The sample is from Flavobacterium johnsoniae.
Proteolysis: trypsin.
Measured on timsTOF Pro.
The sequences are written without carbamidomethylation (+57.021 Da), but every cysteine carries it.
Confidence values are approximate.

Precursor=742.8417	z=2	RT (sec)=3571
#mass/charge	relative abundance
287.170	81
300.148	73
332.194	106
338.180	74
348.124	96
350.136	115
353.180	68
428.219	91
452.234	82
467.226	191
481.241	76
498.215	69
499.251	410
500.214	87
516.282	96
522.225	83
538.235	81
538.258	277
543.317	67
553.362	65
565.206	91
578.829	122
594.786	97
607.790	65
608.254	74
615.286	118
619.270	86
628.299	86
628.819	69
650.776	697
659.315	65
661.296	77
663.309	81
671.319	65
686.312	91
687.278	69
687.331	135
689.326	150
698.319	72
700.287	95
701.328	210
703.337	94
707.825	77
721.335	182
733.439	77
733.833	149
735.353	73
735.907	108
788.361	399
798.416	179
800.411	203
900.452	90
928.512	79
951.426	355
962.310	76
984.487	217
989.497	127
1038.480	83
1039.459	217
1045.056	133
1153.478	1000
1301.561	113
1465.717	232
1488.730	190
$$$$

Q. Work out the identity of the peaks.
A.
y9	1153.478
y10²⁺	650.776
y6	788.361
y7	951.426
y4	538.258
y5	701.328
y3	467.226
precursor-H2O²⁺	733.833
internal FN[+0.9840]S	350.136
b3	332.194
y2	338.180
y11-H2O²⁺	698.319

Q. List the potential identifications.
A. ALFN[+0.9840]SYSYAEYR
Estimated confidence: fairly high

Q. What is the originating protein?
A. Thiol-disulfide isomerase or thioredoxin (SAMN05444388_11195, A0A1M5TEG4), residues 8 to 19.